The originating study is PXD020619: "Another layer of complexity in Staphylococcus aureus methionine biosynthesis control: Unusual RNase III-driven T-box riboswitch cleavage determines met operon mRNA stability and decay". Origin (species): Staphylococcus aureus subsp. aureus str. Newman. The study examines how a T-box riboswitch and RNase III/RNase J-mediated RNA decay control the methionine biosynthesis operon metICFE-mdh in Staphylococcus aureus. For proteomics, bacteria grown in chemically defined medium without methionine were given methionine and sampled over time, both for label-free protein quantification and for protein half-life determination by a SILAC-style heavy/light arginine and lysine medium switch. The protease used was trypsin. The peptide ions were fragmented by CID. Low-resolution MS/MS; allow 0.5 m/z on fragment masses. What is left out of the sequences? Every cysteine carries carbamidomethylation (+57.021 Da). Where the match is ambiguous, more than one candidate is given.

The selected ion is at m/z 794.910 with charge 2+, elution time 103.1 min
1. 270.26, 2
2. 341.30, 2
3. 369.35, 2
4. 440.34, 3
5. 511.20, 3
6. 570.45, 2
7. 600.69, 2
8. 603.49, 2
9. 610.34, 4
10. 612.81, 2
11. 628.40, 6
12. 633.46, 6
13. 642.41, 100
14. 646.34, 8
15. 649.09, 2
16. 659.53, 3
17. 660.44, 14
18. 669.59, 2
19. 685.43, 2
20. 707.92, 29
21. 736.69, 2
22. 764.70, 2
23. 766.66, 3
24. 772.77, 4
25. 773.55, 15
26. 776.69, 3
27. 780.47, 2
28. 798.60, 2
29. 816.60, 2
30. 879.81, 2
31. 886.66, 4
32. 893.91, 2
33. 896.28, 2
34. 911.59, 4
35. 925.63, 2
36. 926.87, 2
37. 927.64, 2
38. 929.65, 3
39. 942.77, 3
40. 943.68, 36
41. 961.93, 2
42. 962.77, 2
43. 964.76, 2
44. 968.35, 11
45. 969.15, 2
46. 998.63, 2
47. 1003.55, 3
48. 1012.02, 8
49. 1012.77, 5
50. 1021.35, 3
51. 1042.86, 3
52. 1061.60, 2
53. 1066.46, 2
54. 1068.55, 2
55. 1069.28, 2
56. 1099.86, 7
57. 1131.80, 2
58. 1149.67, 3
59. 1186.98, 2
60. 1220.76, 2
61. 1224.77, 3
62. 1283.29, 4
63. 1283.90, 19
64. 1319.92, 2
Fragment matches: y2 +DK[Label:13C(6)15N(2)] (270.26) | y3 +V (369.35) | y4 +A (440.34) | y5 +Y (603.49) | y6 +G (660.44) | y7 +L (773.55) | y8 +I (886.66) | y9 +G (943.68) | y11 +GV (1099.86) | y13 +PS (1283.90) | y14++ +M (707.92) | b7 (646.34) | b9 +GI (816.60) | b10 +L (929.65) | b12 +GY (1149.67) | b13 +A (1220.76) | b14 +V (1319.92) | y9-H2O (925.63) | b7-H2O (628.40) | b8-H2O (685.43) | b9-H2O (798.60) | b10-H2O (911.59) | b12-H2O (1131.80) | y13++ or y6-H2O (642.41)
Best hit: SSMPSGVGILGYAVDK[Label:13C(6)15N(2)] (99%)
Modified residues: a heavy SILAC label on K16 | Chemical formula: C63[13C]6H113N15[15N]2O23S | Theoretical neutral mass: 1587.8058 Da | From protein: Formimidoylglutamase (hutG, A6QJH5) | Stretches of unproven order: P4-S5, G6-V7, D15-K16